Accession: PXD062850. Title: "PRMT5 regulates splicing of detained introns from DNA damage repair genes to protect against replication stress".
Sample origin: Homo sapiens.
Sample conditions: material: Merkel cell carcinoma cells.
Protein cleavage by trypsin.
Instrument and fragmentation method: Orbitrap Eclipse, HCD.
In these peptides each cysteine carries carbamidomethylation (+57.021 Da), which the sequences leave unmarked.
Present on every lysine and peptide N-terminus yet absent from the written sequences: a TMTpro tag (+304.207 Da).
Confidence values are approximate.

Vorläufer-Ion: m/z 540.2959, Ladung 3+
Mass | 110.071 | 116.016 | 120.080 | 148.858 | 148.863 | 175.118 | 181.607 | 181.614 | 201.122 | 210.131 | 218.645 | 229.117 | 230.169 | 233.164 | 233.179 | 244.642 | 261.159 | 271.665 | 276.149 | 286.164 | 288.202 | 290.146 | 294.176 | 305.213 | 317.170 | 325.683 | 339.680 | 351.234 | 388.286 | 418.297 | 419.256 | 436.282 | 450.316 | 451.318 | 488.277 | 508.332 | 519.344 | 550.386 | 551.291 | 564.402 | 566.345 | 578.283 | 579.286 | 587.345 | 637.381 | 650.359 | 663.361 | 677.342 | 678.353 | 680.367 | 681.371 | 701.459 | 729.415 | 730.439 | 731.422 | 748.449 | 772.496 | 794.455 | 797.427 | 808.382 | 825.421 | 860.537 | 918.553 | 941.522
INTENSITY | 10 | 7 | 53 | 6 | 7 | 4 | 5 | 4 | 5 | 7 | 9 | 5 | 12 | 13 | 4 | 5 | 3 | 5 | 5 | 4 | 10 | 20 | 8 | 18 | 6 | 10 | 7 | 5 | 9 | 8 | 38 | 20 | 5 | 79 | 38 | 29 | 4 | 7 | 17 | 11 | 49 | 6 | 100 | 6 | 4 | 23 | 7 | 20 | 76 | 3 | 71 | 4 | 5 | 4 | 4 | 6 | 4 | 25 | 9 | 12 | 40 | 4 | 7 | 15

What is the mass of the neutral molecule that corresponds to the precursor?
It is 1617.866 Da, since (m/z − 1.00728) × 3 gives that value.

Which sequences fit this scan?
NCVFLDDK
Match confidence: secure
Other possibilities: none

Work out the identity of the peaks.
m/z 120.080: Imm-F
m/z 201.122: internal-LD-CO
m/z 229.117: internal-LD
m/z 233.164: internal-FL-CO
m/z 261.159: internal-FL
m/z 305.213: cleaved tag
m/z 419.256: b1
m/z 451.318: y1
m/z 551.291: a2
m/z 566.345: y2
m/z 579.286: b2
m/z 650.359: a3
m/z 663.361: y3-H2O
m/z 678.353: b3
m/z 681.371: y3
m/z 794.455: y4
m/z 797.427: a4
m/z 825.421: b4
m/z 941.522: y5

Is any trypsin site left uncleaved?
None present.

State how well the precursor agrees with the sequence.
Expected m/z 540.2967; deviation -1.4 ppm.

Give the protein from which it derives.
Histone-lysine N-methyltransferase 2A (KMT2A, Q03164), residues 1963 to 1970.